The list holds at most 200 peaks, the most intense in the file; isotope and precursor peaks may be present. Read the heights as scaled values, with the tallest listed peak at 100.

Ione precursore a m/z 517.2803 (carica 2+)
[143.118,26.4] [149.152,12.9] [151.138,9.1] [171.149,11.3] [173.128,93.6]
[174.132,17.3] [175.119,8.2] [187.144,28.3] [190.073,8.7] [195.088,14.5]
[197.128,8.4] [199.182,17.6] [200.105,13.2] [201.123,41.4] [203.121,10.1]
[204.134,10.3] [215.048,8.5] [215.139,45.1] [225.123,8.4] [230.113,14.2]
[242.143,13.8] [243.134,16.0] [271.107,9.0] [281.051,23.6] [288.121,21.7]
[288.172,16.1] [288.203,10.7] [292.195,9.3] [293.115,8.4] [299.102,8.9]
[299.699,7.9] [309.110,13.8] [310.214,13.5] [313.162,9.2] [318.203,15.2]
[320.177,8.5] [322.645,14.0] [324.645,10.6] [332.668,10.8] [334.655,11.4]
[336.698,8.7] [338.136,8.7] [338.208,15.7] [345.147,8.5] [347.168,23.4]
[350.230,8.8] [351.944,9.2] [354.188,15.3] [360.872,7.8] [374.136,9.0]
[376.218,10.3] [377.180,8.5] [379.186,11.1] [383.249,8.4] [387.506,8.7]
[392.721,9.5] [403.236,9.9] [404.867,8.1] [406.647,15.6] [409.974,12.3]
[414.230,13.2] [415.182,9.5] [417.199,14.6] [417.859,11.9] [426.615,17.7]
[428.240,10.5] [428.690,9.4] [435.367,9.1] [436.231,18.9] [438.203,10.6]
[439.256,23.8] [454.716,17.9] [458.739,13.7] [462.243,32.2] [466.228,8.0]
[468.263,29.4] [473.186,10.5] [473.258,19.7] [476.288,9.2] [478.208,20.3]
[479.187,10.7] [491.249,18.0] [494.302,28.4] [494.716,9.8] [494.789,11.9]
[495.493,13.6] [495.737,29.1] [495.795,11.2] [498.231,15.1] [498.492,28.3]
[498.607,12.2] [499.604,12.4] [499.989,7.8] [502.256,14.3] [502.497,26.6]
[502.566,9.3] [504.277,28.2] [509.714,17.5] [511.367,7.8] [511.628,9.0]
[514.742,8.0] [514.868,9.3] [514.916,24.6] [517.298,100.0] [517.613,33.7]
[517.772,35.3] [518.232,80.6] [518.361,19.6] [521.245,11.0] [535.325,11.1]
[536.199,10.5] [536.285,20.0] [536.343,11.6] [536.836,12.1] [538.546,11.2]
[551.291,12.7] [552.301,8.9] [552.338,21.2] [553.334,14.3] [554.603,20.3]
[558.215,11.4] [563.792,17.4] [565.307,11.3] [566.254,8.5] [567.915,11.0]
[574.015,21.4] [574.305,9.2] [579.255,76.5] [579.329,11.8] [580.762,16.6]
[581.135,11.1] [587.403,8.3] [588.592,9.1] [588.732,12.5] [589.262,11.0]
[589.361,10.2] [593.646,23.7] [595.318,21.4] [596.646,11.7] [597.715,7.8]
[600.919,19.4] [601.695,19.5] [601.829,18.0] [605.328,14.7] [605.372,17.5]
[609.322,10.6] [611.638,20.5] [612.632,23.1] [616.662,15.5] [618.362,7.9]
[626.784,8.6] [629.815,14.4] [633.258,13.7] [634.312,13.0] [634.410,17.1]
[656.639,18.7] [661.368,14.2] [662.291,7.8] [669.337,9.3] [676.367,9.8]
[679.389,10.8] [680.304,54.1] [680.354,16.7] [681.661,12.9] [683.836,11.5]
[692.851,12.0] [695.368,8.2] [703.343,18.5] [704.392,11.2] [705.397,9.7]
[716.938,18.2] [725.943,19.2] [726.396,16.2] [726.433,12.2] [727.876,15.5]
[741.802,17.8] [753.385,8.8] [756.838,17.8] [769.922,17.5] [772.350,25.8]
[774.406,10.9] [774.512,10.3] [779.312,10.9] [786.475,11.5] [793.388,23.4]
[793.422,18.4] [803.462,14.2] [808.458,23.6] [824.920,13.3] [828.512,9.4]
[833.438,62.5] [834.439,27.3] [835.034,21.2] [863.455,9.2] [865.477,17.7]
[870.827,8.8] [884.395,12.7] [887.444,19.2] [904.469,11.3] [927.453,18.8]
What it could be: no confident match
Precursor neutral mass: 1032.546 Da

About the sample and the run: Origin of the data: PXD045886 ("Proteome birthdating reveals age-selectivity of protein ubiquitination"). The sample originates from Homo sapiens. Sample conditions: treatment: vehicle (DMSO). Enzyme: trypsin. Instrument: Orbitrap Fusion Lumos; fragmentation: HCD.